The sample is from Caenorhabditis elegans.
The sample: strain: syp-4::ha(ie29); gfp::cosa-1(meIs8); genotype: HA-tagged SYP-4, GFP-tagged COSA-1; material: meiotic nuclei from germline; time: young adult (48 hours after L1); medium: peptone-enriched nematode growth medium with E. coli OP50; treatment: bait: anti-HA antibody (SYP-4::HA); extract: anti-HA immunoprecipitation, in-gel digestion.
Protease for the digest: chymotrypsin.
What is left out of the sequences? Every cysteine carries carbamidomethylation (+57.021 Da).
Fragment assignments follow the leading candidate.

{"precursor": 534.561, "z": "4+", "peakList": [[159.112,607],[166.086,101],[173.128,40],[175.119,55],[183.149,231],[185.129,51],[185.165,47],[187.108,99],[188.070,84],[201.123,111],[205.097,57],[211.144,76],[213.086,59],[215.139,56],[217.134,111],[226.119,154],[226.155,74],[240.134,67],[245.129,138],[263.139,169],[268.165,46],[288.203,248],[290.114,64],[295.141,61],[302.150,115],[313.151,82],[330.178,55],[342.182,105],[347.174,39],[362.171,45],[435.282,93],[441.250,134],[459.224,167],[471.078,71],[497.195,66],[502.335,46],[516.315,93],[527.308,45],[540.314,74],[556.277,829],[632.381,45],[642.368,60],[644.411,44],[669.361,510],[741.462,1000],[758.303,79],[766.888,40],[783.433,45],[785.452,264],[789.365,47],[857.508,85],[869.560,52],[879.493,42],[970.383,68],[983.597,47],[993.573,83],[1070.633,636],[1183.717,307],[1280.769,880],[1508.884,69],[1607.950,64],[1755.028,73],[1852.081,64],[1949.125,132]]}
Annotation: 175.119 [y1 +R], 288.203 [y2 +I], 516.315 [y4 +VE], 644.411 [y5 +K], 741.462 [y6 +P], 869.560 [y7 +K], 435.282 [y7(2+)], 983.597 [y8 +N], 1070.633 [y9 +S], 1183.717 [y10 +I], 1280.769 [y11 +P], 1508.884 [y13 +DL], 1607.950 [y14 +V], 1755.028 [y15 +F], 1852.081 [y16 +P], 1949.125 [y17 +P], 187.108 [b2 +SV], 527.308 [y9-17(2+)], 632.381 [y11-17(2+)], 159.112 [a2], 173.128 [int IS-28], 183.149 [int LP-28], 201.123 [int IS], 211.144 [int LP], 217.134 [int PF-28], 226.155 [int KP], 245.129 [int PF], 330.178 [int SNK], 342.182 [int PPF], 362.171 [int FVD], 441.250 [int VPPF], 459.224 [int PFVD], 540.314 [int PISNK], 556.277 [int PPFVD], 669.361 [int PPFVDL]
Candidate: SVPPFVDLPISNKPKVEIR (99%)
Molecular formula: C99H163N25O27
Monoisotopic mass: 2134.2150 Da
Share of listed intensity explained: 77%
Bond coverage: 15 of 18
Protein: ATP-dependent RNA helicase (B0511.6, O61815)
Neutral mass: 2134.215 Da
Residues whose order the peaks leave open: S1-V2, D7-L8, V16-E17